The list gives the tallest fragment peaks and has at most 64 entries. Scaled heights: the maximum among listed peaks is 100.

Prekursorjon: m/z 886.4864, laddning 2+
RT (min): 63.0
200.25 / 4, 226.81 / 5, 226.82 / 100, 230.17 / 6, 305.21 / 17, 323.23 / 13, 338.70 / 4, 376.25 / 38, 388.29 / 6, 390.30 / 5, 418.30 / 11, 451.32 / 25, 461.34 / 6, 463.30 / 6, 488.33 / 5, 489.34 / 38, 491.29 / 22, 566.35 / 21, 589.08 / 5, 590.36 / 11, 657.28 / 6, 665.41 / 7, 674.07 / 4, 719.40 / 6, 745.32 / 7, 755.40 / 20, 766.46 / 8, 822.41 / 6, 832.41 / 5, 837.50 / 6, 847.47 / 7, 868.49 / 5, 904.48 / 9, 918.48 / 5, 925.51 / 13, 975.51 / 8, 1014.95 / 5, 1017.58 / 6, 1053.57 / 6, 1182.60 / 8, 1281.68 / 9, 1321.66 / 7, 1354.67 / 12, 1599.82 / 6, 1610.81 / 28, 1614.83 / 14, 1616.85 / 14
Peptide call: (tmtpro)-WVEQGIGC(cam)SK(tmtpro) - very high, 99%
PTMs: a TMTpro tag on the N-terminus, carbamidomethylation on C8 and a TMTpro tag on K10
Precursor mass error: -0.1 ppm
Matched intensity: 30%
Bond coverage: 7 of 9
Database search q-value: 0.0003
Fragment assignments: {"451.32": "y1", "491.29": "b1", "755.40": "y4", "305.21": "tag ion", "925.51": "y6", "590.36": "b2", "904.48": "b5", "1281.68": "y9", "1182.60": "y8", "847.47": "b4", "1321.66": "b9", "463.30": "a1", "719.40": "b3", "1017.58": "b6", "1053.57": "y7", "868.49": "y5"}

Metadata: The enzyme used for digestion was trypsin. Spectra from Orbitrap Fusion Lumos.